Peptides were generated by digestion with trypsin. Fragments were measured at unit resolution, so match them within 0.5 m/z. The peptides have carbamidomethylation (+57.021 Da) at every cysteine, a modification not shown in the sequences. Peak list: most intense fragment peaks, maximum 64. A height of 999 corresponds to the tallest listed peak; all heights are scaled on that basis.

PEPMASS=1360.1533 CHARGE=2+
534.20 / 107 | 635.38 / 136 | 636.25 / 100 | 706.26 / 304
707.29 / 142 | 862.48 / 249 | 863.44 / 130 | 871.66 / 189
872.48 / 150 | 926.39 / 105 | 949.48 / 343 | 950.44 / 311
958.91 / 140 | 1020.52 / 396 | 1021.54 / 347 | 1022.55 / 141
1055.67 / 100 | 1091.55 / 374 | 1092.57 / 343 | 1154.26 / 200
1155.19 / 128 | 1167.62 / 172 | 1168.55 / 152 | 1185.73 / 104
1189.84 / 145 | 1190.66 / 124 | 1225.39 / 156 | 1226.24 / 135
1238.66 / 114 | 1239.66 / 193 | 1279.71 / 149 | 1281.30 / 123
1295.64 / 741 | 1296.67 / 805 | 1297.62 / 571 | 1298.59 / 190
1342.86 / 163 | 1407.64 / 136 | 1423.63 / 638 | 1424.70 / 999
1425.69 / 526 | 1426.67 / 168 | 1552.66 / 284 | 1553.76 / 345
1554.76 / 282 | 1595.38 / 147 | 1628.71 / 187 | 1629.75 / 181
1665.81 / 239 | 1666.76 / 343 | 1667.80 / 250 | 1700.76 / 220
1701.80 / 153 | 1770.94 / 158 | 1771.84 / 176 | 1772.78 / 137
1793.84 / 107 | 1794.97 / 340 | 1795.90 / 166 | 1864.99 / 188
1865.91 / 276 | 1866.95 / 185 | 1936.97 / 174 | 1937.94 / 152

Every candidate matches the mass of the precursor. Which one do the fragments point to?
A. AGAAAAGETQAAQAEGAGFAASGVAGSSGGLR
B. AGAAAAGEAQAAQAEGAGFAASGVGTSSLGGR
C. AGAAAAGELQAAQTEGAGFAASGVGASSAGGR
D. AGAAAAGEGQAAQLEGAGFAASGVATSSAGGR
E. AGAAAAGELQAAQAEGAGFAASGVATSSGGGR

Choice D (AGAAAAGEGQAAQLEGAGFAASGVATSSAGGR).

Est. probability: 99%
Peak annotations: {"1424.70": "b17", "1296.67": "b15", "1295.64": "y15", "1423.63": "y17", "1297.62": "b15 iso1", "1425.69": "b17 iso1", "1020.52": "y12", "1091.55": "y13", "949.48": "y11", "706.26": "y8", "1552.66": "y18", "862.48": "y10", "1665.81": "y19", "1154.26": "y26^2", "1864.99": "y21", "1628.71": "b19", "1629.75": "b19 iso1", "1771.84": "b21 iso1", "1167.62": "b14", "1770.94": "b21", "1225.39": "y28^2", "1168.55": "b14 iso1", "1279.71": "b15-17", "1189.84": "y27^2", "707.29": "y8 iso1", "635.38": "y7", "1407.64": "b17-17", "863.44": "y10 iso1", "1238.66": "y14", "534.20": "y6", "1793.84": "y20", "926.39": "b12"}